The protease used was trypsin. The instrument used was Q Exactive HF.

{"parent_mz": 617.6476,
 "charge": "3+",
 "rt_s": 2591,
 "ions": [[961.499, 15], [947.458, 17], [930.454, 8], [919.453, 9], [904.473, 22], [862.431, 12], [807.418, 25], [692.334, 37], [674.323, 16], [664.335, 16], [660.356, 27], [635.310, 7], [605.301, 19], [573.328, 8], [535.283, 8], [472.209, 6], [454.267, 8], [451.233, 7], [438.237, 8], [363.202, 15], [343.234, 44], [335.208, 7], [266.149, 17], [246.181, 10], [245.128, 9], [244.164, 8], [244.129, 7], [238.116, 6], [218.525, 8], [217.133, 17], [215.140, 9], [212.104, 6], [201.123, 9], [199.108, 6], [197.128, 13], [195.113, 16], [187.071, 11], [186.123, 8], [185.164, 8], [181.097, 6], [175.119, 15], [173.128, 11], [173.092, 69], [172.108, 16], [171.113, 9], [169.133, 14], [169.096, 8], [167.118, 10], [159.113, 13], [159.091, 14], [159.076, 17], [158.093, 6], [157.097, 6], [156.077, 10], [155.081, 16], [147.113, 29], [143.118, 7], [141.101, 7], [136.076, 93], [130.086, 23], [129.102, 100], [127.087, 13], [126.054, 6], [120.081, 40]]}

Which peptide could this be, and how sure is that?
YVRGESPTGPFSTEPVK
Reliability: confident, 99%

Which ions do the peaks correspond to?
129.102 y1-H2O; 136.076 immonium Y; 343.234 y3; 120.081 immonium F; 692.334 b6; 147.113 y1; 660.356 y6; 807.418 y7; 130.086 y1-NH3; 904.473 y8; 605.301 b5; 947.458 b9; 159.076 internal TG; 155.081 internal GP; 674.323 b6-H2O; 961.499 y9; 169.133 internal PV-CO; 197.128 internal PV; 127.087 internal GP-CO; 187.071 internal GE; 246.181 y2; 245.128 b2-H2O; 171.113 internal PT-CO; 573.328 y5; 454.267 y4-H2O; 199.108 internal PT; 181.097 internal PT-H2O

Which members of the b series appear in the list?
b5, b6 and b9.

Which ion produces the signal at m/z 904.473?
m/z 904.473 = y8; the last 8 residues (PFSTEPVK), charge 1+.

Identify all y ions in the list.
y1, y2, y3, y5, y6, y7, y8 and y9.

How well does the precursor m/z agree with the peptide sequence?
The computed m/z is 617.6476; the error is therefore 0.0 ppm.